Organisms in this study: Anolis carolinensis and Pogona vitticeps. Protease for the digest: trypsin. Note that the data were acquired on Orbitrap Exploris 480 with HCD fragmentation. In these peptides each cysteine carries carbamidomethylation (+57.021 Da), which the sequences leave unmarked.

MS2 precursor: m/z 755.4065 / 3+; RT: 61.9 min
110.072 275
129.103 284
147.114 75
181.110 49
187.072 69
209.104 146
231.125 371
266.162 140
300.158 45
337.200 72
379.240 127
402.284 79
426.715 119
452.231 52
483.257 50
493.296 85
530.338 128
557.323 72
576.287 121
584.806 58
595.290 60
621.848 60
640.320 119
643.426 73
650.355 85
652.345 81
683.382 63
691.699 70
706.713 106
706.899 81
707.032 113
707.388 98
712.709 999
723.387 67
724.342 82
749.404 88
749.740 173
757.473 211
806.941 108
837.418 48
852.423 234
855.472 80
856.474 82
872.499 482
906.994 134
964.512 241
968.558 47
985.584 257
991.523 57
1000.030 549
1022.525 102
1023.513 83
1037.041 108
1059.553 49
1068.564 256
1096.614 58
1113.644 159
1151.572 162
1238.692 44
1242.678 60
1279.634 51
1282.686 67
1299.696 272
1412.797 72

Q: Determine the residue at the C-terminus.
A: The residue is lysine (K).

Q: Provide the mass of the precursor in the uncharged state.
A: 2263.198 Da, obtained as 3 × (m/z − 1.00728).

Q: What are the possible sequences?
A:
#1 KHADTVAELGEQIDNLQRVK	99%

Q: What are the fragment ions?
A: y1 = 147.114, y3 = 402.284, y4 = 530.338, y5 = 643.426, y6 = 757.473, y6++ = 379.240, y7 = 872.499, y8 = 985.584, y8++ = 493.296, y9 = 1113.644, y9++ = 557.323, y10 = 1242.678, y10++ = 621.848, y11 = 1299.696, y11++ = 650.355, y12 = 1412.797, y12++ = 706.899, y14++ = 806.941, y15++ = 856.474, y16++ = 906.994, y17++ = 964.512, y18++ = 1000.030, y19++ = 1068.564, y19+++ = 712.709, b2 = 266.162, b3 = 337.200, b4 = 452.231, b6 = 652.345, b7 = 723.387, b8 = 852.423, b8++ = 426.715, b9++ = 483.257, b10 = 1022.525, b11 = 1151.572, b11++ = 576.287, b12 = 1279.634, b12++ = 640.320, b19++ = 1059.553, y1-H2O = 129.103, y7-NH3 = 855.472, y8-NH3 = 968.558, y9-NH3 = 1096.614, y11-NH3 = 1282.686, y18-NH3++ = 991.523, p-H2O+++ = 749.404, p-NH3+++ = 749.740, HA-CO internal = 181.110, AD internal = 187.072, HA internal = 209.104, VAE internal = 300.158, imm. H = 110.072